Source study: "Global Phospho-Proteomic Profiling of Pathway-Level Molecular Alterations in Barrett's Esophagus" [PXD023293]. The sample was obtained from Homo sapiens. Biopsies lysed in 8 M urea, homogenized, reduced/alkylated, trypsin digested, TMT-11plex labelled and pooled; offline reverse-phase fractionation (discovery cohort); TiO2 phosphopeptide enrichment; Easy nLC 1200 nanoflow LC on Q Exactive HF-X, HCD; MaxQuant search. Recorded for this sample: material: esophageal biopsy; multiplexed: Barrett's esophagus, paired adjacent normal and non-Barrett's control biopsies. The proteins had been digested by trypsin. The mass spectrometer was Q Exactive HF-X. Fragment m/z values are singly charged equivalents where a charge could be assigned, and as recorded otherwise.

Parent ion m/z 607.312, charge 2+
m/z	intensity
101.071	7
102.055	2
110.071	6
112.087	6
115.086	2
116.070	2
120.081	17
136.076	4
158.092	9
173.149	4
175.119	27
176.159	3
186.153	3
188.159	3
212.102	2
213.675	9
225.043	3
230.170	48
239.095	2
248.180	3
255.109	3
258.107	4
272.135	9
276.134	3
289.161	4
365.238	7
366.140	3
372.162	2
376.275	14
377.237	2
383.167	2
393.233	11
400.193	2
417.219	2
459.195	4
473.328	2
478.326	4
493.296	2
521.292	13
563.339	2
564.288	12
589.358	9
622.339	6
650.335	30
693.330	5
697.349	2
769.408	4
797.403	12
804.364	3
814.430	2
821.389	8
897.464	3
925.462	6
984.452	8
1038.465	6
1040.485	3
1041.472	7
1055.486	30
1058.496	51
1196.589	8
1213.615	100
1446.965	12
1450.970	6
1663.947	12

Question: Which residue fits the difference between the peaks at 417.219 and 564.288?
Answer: Observed difference: 147.069. Matching residue: phenylalanine (F). Residue mass: 147.068.

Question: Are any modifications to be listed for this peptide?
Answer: Yes (a TMT 6/10/11-plex tag on the N-terminus).

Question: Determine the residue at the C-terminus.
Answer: R = arginine.

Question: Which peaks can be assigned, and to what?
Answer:
y1 +R 175.119
y2 +N 289.161
y3 +Q 417.219
y4 +F 564.288
y5 +E 693.330
y6 +Q 821.389
b1 +[TMT6plex]-Y 393.233
b2 +Q 521.292
b3 +E 650.335
b4 +F 797.403
b5 +Q 925.462
y1-17 158.092
y2-17 272.135
y3-17 400.193
y6-17 804.364
a1 365.238
a2 493.296
a3 622.339
a4 769.408
a5 897.464
prec 1213.615
imm. Q 101.071
imm. E 102.055
imm. R-17 112.087
imm. F 120.081
imm. Y 136.076
tag ion 230.170

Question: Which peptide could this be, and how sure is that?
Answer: [TMT6plex]-YQEFQNR, firm, 99%